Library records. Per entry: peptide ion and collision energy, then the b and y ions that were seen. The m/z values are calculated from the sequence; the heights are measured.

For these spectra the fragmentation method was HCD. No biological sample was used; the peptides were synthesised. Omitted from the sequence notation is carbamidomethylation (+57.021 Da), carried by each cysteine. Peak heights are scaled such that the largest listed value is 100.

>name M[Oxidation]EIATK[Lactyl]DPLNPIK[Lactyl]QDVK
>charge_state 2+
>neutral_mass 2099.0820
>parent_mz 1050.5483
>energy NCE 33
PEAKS
147.113  5 (y1+)
246.181  11 (y2+)
277.085  55 (b2+)
361.208  10 (y3+)
390.169  100 (b3+)
461.206  19 (b4+)
489.267  17 (y4+)
562.254  6 (b5+)
612.353  2 (y10++)
689.383  39 (y5+)
762.370  3 (b6+)
802.467  4 (y6+)
877.397  9 (b7+)
899.520  81 (y7+)
1013.563  25 (y8+)
1087.534  1 (b9+)
1126.647  5 (y9+)
1201.577  2 (b10+)
1223.699  91 (y10+)
1338.726  36 (y11+)
1538.842  12 (y12+)
1639.890  14 (y13+)
1710.927  12 (y14+)
1824.011  1 (y15+)

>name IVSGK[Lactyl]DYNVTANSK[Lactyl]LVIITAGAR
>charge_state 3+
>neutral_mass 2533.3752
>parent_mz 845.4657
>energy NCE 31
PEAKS
175.119  15 (y1+)
213.160  7 (b2+)
300.192  1 (b3+)
303.178  2 (y3+)
357.213  10 (b4+)
475.262  11 (y5+)
588.346  8 (y6+)
701.430  17 (y7+)
711.349  100 (b13++)
800.499  8 (y8+)
811.407  3 (b14++)
913.583  20 (y9+)
1048.531  12 (b9+)
1113.699  2 (y10+)
1200.731  1 (y11+)
1314.774  5 (y12+)
1421.691  43 (b13+)
1486.859  4 (y14+)

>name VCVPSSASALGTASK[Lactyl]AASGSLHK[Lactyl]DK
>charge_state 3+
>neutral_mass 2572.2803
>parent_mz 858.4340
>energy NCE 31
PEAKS
147.113  4 (y1+)
260.106  1 (b2+)
262.140  2 (y2+)
462.256  3 (y3+)
507.764  1 (y9++)
599.315  5 (y4+)
643.341  1 (y11++)
686.857  1 (y12++)
701.329  1 (b7+)
712.399  1 (y5+)
722.376  1 (y13++)
744.872  1 (b15++)
801.410  3 (y15++)
856.452  2 (y7+)
857.952  1 (y16++)
887.936  100 (b19++)
936.987  1 (y18++)
943.484  2 (y8+)
972.482  1 (b10+)
972.505  1 (y19++)
1014.521  4 (y9+)
1016.021  1 (y20++)
1029.503  1 (b11+)
1059.537  1 (y21++)
1085.559  4 (y10+)
1108.064  13 (y22++)
1157.598  2 (y23++)
1285.675  1 (y11+)
1288.620  3 (b14+)
1372.707  2 (y12+)
1443.744  1 (y13+)
1544.792  1 (y14+)
1601.813  6 (y15+)
1714.897  1 (y16+)

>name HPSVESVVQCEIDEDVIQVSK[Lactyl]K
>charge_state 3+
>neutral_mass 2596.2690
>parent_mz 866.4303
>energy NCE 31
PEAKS
147.113  44 (y1+)
235.119  37 (b2+)
322.151  1 (b3+)
331.198  3 (y5++)
347.229  43 (y2+)
368.685  5 (b7++)
387.740  1 (y6++)
418.219  15 (b8++)
421.219  2 (b4+)
434.261  100 (y3+)
482.248  12 (b9++)
533.329  36 (y4+)
550.262  12 (b5+)
637.294  11 (b6+)
661.388  41 (y5+)
736.362  70 (b7+)
774.472  48 (y6+)
835.431  64 (b8+)
873.540  13 (y7+)
881.930  3 (y14++)
963.489  40 (b9+)
988.567  18 (y8+)
1117.610  22 (y9+)
1138.570  4 (y19++)
1232.637  43 (y10+)
1345.721  13 (y11+)
1474.764  3 (y12+)

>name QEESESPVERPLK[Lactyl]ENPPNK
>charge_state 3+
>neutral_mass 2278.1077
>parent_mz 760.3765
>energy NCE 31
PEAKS
131.081  3 (y2++)
147.113  45 (y1+)
228.134  1 (y4++)
258.108  34 (b2+)
261.156  8 (y2+)
285.156  5 (y5++)
358.208  12 (y3+)
387.151  11 (b3+)
449.735  1 (y7++)
455.261  100 (y4+)
474.183  2 (b4+)
554.803  10 (y9++)
569.304  16 (y5+)
586.265  9 (b10++)
690.258  2 (b6+)
697.375  16 (y11++)
698.347  13 (y6+)
746.910  11 (y12++)
795.436  96 (y13++)
838.952  89 (y14++)
898.463  4 (y7+)
903.473  23 (y15++)
946.989  56 (y16++)
1011.511  42 (y17++)
1011.547  1 (y8+)
1076.032  26 (y18++)
1108.600  20 (y9+)
1393.743  2 (y11+)
1676.897  2 (y14+)

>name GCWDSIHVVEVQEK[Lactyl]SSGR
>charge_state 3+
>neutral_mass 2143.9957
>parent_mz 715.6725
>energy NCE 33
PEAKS
160.090  1 (y3++)
175.119  12 (y1+)
232.140  10 (y2+)
303.664  7 (y5++)
319.172  20 (y3+)
368.185  2 (y6++)
404.139  2 (b3+)
406.204  77 (y4+)
428.674  6 (b7++)
432.215  4 (y7++)
478.208  3 (b8++)
481.749  1 (y8++)
519.166  2 (b4+)
527.742  1 (b9++)
592.264  3 (b10++)
606.321  71 (y5+)
713.868  29 (y12++)
735.363  100 (y6+)
770.410  3 (y13++)
813.926  8 (y14++)
856.341  2 (b7+)
863.422  84 (y7+)
871.439  15 (y15++)
955.409  2 (b8+)
962.490  39 (y8+)
964.479  49 (y16++)
1054.477  2 (b9+)
1091.533  61 (y9+)
1183.520  2 (b10+)
1190.601  92 (y10+)
1289.670  46 (y11+)
1426.729  20 (y12+)

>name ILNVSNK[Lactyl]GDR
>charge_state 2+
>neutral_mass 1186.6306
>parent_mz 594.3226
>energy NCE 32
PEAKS
175.119  18 (y1+)
227.175  38 (b2+)
290.146  2 (y2+)
341.218  37 (b3+)
347.167  9 (y3+)
374.683  1 (y6++)
424.217  2 (y7++)
440.287  2 (b4+)
481.239  4 (y8++)
527.319  1 (b5+)
537.781  2 (y9++)
547.283  7 (y4+)
661.326  18 (y5+)
748.358  81 (y6+)
841.478  1 (b7+)
847.427  26 (y7+)
898.499  1 (b8+)
961.470  100 (y8+)
1074.554  17 (y9+)

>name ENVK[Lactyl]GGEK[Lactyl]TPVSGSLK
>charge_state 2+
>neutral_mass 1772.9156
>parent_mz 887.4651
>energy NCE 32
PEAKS
147.113  15 (y1+)
244.093  60 (b2+)
260.197  17 (y2+)
343.161  47 (b3+)
347.229  2 (y3+)
404.250  15 (y4+)
491.282  32 (y5+)
543.277  7 (b4+)
642.328  3 (b11++)
687.404  100 (y7+)
714.354  11 (b13++)
716.388  4 (y13++)
986.479  3 (b8+)
1087.527  3 (b9+)
1117.610  6 (y10+)
1174.631  16 (y11+)
1231.653  96 (y12+)
1431.769  24 (y13+)

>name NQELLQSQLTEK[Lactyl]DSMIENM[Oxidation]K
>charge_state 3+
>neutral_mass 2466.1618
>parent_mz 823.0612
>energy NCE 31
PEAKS
147.113  46 (y1+)
243.109  100 (b2+)
294.148  26 (y2+)
372.151  78 (b3+)
408.191  53 (y3+)
434.699  5 (y7++)
485.235  76 (b4+)
492.212  7 (y8++)
537.234  55 (y4+)
592.270  16 (y9++)
598.320  36 (b5+)
650.318  62 (y5+)
707.315  13 (y11++)
726.378  30 (b6+)
742.883  1 (b12++)
781.358  43 (y6+)
800.397  2 (b13++)
813.410  14 (b7+)
843.913  2 (b14++)
868.390  35 (y7+)
871.403  1 (y14++)
941.469  21 (b8+)
983.417  55 (y8+)
1054.553  10 (b9+)
1087.518  3 (b18++)
1183.533  28 (y9+)
1312.576  14 (y10+)
1413.624  10 (y11+)
1741.798  1 (y14+)

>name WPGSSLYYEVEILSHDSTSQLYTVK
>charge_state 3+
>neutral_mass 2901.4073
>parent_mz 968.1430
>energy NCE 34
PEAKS
147.113  75 (y1+)
246.181  48 (y2+)
284.139  23 (b2+)
341.161  26 (b3+)
347.229  75 (y3+)
428.193  13 (b4+)
510.292  59 (y4+)
623.376  23 (y5+)
639.820  28 (y11++)
683.336  26 (y12++)
739.878  13 (y13++)
791.372  12 (b7+)
796.420  12 (y14++)
838.467  22 (y7+)
860.941  10 (y15++)
910.475  28 (y16++)
939.515  16 (y8+)
954.436  12 (b8+)
974.997  20 (y17++)
1026.547  66 (y9+)
1056.528  32 (y18++)
1083.478  26 (b9+)
1138.060  30 (y19++)
1140.526  18 (b20++)
1141.573  100 (y10+)
1182.547  15 (b10+)
1194.602  13 (y20++)
1238.118  9 (y21++)
1278.632  96 (y11+)
1311.589  26 (b11+)
1358.671  17 (y24++)
1365.664  94 (y12+)
1424.673  10 (b12+)
1478.749  58 (y13+)
1591.833  25 (y14+)
1720.875  26 (y15+)
1819.944  11 (y16+)

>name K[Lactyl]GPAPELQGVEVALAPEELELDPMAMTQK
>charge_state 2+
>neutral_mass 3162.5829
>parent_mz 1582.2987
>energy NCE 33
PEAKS
258.145  11 (b2+)
355.198  14 (b3+)
376.219  17 (y3+)
426.235  17 (b4+)
507.260  17 (y4+)
578.297  12 (y5+)
652.330  10 (b6+)
765.414  11 (b7+)
806.390  100 (y7+)
893.473  12 (b8+)
921.417  15 (y8+)
1034.501  6 (y9+)
1163.543  9 (y10+)
1178.605  9 (b11+)
1179.607  6 (b22++)
1277.674  6 (b12+)
1532.832  7 (b15+)
1631.766  18 (y14+)
1702.803  6 (y15+)